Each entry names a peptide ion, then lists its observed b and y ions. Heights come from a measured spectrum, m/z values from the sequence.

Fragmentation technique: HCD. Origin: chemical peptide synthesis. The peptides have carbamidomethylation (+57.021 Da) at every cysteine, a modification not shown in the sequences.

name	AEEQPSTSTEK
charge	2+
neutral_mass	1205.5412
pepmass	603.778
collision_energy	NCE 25
147.113/2 [y1]
201.087/35 [b2]
330.130/14 [b3]
375.187/10 [y7(2+)]
458.188/19 [b4]
464.235/2 [y4]
503.738/6 [y9(2+)]
568.259/3 [y10(2+)]
652.315/5 [y6]
749.368/100 [y7]
877.426/13 [y8]
1006.469/20 [y9]

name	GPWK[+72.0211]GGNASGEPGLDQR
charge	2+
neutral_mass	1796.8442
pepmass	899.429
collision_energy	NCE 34
155.081/21 [b2]
175.119/43 [y1]
303.178/97 [y2]
341.161/18 [b3]
541.277/11 [b4]
685.363/66 [y6]
871.427/19 [y8]
958.459/26 [y9]
1029.496/15 [y10]
1143.539/11 [y11]
1200.560/26 [y12]
1257.582/100 [y13]
1457.698/29 [y14]
1643.777/9 [y15]

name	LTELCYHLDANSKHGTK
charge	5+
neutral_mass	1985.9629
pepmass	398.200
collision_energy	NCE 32
147.113/72 [y1]
215.139/85 [b2]
221.624/22 [y4(2+)]
248.160/21 [y2]
305.182/70 [y3]
329.188/21 [y6(2+)]
344.182/7 [b3]
386.209/15 [y7(2+)]
403.211/26 [y11(3+)]
421.728/25 [y8(2+)]
442.241/100 [y4]
457.565/16 [y12(3+)]
479.241/25 [y9(2+)]
510.909/28 [y13(3+)]
535.783/30 [y10(2+)]
548.603/14 [y14(3+)]
570.336/21 [y5]
604.313/68 [y11(2+)]
657.368/35 [y6]
685.844/32 [y12(2+)]
765.860/32 [y13(2+)]
771.411/19 [y7]
842.448/21 [y8]
957.475/36 [y9]
1070.559/28 [y10]

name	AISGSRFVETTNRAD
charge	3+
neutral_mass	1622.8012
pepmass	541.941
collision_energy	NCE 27
185.128/8 [b2]
475.226/1 [y4]
576.274/2 [y5]
676.831/8 [y12(2+)]
677.321/7 [y6]
720.347/100 [y13(2+)]
776.889/1 [y14(2+)]
806.364/2 [y7]

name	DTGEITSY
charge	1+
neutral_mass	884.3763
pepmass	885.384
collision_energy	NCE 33
182.081/7 [y1]
217.082/31 [b2]
269.113/19 [y2]
274.103/14 [b3]
370.161/7 [y3]
403.146/100 [b4]
483.245/3 [y4]
516.230/13 [b5]
617.278/9 [b6]
704.310/1 [b7]

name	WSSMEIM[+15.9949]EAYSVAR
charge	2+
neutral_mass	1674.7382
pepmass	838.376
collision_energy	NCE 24
175.119/41 [y1]
246.156/27 [y2]
274.119/27 [b2]
345.224/12 [y3]
361.151/15 [b3]
432.257/49 [y4]
492.191/6 [b4]
528.263/10 [y9(2+)]
595.320/37 [y5]
621.234/22 [b5]
658.305/12 [y11(2+)]
666.357/32 [y6]
734.318/14 [b6]
745.337/5 [y13(2+)]
795.400/58 [y7]
942.435/100 [y8]
1055.519/74 [y9]
1081.433/5 [b9]
1184.562/58 [y10]
1244.496/6 [b10]
1315.602/32 [y11]
1489.666/17 [y13]

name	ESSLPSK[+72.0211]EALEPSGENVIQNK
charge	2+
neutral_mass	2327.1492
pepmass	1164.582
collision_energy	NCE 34
147.113/7 [y1]
261.156/22 [y2]
304.114/21 [b3]
389.214/23 [y3]
417.198/8 [b4]
502.298/26 [y4]
514.251/55 [b5]
601.367/8 [y5]
715.410/13 [y6]
844.452/6 [y7]
901.474/10 [y8]
988.506/10 [y9]
1085.559/100 [y10]
1214.601/19 [y11]
1327.685/7 [y12]
1398.722/9 [y13]
1527.765/7 [y14]
1911.966/7 [y17]

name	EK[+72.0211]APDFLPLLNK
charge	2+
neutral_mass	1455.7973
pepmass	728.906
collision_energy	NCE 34
147.113/12 [y1]
261.156/25 [y2]
330.166/40 [b2]
374.240/14 [y3]
401.203/23 [b3]
487.324/4 [y4]
528.808/6 [y9(2+)]
542.290/2 [b9(2+)]
584.377/100 [y5]
697.461/11 [y6]
844.529/9 [y7]
959.556/8 [y8]
1056.609/39 [y9]
1127.646/14 [y10]